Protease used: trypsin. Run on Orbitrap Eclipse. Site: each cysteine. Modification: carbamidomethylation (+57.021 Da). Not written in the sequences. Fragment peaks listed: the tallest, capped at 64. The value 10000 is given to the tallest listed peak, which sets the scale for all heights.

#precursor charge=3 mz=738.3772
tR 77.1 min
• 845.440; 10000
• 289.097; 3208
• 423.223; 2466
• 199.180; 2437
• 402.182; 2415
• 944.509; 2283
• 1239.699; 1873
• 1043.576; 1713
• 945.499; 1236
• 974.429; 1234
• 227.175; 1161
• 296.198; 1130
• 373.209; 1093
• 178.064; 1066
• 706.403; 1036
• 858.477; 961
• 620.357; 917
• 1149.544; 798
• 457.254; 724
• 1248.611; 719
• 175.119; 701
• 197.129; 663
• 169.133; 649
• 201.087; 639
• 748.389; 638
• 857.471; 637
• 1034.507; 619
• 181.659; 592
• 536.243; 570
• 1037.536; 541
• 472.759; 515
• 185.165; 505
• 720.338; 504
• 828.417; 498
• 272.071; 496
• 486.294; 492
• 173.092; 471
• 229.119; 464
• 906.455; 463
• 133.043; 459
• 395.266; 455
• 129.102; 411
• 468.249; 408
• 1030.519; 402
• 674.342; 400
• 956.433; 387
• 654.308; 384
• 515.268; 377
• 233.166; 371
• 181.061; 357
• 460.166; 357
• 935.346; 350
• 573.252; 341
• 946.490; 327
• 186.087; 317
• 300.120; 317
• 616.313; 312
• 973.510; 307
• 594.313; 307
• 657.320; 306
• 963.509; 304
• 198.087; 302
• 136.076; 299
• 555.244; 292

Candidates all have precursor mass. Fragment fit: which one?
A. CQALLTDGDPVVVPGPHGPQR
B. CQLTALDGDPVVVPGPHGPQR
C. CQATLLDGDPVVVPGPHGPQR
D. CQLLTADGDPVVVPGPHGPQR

D (CQLLTADGDPVVVPGPHGPQR). Matched ions (b and y): 13 for A, 14 for B, 13 for C and 16 for D.

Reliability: near certain
Identified fragments: 133.04 -> a1 | 169.13 -> int. PV-28 | 173.09 -> int. TA | 175.12 -> y1 | 197.13 -> int. PV | 272.07 -> b2-17 | 289.10 -> b2 | 296.20 -> int. PVV | 395.27 -> int. PVVV | 402.18 -> b3 | 423.22 -> y8^2 | 457.25 -> y4 | 472.76 -> y9^2 | 515.27 -> b4 | 594.31 -> y5 | 616.31 -> b5 | 620.36 -> y12^2 | 674.34 -> y6-17 | 748.39 -> y7 | 828.42 -> y8-17 | 845.44 -> y8 | 944.51 -> y9 | 974.43 -> b9 | 1043.58 -> y10 | 1239.70 -> y12
Apparently also in the isolation window: LIVDGAEYQLPEK, charge 2, m/z 737.89; its peaks: 227.18 -> b2 | 373.21 -> y3 | 486.29 -> y4 | 906.46 -> y7 | 1149.54 -> y10 | 1248.61 -> y11